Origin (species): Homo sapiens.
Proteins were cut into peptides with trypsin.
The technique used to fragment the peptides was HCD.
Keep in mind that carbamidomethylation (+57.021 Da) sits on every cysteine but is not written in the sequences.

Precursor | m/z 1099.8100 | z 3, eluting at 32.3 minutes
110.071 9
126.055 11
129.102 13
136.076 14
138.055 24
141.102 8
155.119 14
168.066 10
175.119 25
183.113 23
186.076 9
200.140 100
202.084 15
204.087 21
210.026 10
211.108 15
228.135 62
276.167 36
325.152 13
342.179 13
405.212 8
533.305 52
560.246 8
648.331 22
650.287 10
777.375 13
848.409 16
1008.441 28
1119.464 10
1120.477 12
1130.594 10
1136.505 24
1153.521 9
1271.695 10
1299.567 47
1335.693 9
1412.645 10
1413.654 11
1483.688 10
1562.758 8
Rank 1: NLNSENEQLQEHCAM(+15.99)AIYQCAEDKETR (0.99)
Chemical formula: C132H209N41O52S3 | Backbone bonds with an ion: 14 of 26 | Protein's organism: Homo sapiens | Order taken from the database: N1-L2, S4-M15
Peak labels: immonium H at 110.071, immonium Y at 136.076, y1 at 175.119, a2 at 200.140, int. NS at 202.084, b2-NH3 at 211.108, b2 at 228.135, y2 at 276.167, b3-NH3 at 325.152, b3 at 342.179, y3 at 405.212, y4 at 533.305, y9-NH3(2+) at 560.246, y5 at 648.331, y10(2+) at 650.287, y6 at 777.375, y7 at 848.409, y8 at 1008.441, y9-NH3 at 1119.464, y9-NH3 13C at 1120.477, y9 at 1136.505, b10-NH3 at 1153.521, y11 at 1412.645, y11 13C at 1413.654, y12 at 1483.688